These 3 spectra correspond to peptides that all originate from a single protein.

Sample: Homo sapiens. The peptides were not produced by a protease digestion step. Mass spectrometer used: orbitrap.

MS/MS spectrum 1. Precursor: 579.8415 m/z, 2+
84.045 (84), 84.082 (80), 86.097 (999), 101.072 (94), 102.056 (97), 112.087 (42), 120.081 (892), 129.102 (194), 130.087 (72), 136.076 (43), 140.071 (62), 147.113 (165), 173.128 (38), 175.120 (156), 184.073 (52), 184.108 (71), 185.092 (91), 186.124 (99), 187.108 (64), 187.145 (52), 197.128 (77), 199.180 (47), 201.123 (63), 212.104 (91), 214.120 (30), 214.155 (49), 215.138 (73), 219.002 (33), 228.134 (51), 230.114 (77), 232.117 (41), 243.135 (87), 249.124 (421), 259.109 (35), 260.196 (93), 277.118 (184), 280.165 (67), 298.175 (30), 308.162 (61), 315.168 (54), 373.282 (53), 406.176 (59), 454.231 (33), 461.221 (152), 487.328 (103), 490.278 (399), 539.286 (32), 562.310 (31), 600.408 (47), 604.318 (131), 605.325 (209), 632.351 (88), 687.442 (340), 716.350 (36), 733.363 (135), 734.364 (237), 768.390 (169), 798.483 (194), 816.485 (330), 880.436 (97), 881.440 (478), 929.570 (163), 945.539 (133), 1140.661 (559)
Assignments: {"147.113": "y1", "260.196": "y2", "373.282": "y3", "487.328": "y4", "600.408": "y5", "687.442": "y6", "816.485": "y7", "929.570": "y8", "230.114": "b2", "129.102": "y1-18", "130.087": "y1-17", "212.104": "b2-18", "454.231": "b4-18", "768.390": "b7-18", "101.072": "a1", "315.168": "internal SIN", "84.045": "imm E-18", "84.082": "imm K-17", "86.097": "imm L/I", "102.056": "imm E"}
Sequence: QTIESINLLK
Assignment confidence: 0.99
Likely also present: EFFENPAFR/2 at m/z 578.78, with y1 175.120, b2 277.118, y4 490.278, y5 604.318, y6 733.363, y7 880.436

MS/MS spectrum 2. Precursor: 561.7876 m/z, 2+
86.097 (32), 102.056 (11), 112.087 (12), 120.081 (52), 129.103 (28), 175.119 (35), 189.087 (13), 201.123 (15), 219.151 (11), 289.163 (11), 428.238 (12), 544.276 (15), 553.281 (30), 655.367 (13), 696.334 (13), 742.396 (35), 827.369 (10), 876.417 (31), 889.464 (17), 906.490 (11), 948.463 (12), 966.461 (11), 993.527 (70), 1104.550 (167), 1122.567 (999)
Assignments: {"175.119": "y1", "289.163": "y2", "906.490": "y7", "993.527": "y8", "948.463": "b8", "428.238": "y3-17", "655.367": "y5-17", "742.396": "y6-17", "889.464": "y7-17", "102.056": "a1", "189.087": "a2", "553.281": "precursor-17^2", "1122.567": "precursor", "86.097": "imm L/I", "112.087": "imm R-17", "120.081": "imm F"}
Sequence: ESFSNLRNR
Assignment confidence: 0.99

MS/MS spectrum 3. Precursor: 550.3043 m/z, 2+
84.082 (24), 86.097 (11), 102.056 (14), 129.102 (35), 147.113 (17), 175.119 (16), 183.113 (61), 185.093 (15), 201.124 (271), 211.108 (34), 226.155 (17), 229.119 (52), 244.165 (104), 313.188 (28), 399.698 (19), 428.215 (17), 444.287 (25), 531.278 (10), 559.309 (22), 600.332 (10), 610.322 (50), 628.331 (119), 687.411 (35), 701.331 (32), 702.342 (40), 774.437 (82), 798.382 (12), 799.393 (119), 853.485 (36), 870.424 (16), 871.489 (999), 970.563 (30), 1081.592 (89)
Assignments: {"147.113": "y1", "244.165": "y2", "444.287": "y4", "559.309": "y5", "687.411": "y6", "774.437": "y7", "871.489": "y8", "970.563": "y9", "229.119": "b2", "129.102": "y1-18", "226.155": "y2-18", "853.485": "y8-18", "211.108": "b2-18", "102.056": "a1", "201.124": "a2", "185.093": "internal PS", "313.188": "internal PSK", "428.215": "internal PSKD", "628.331": "internal PSKDSL", "84.082": "imm K-17", "86.097": "imm L/I"}
Sequence: EVPSKDSLPK
Assignment confidence: 0.99

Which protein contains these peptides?
Eukaryotic translation initiation factor 5B (EIF5B, O60841).

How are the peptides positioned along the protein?
EVPSKDSLPK (432-441), ESFSNLRNR (707-715), QTIESINLLK (736-745).

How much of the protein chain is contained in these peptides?
Residue count: 29 covered of 1220 total (2%).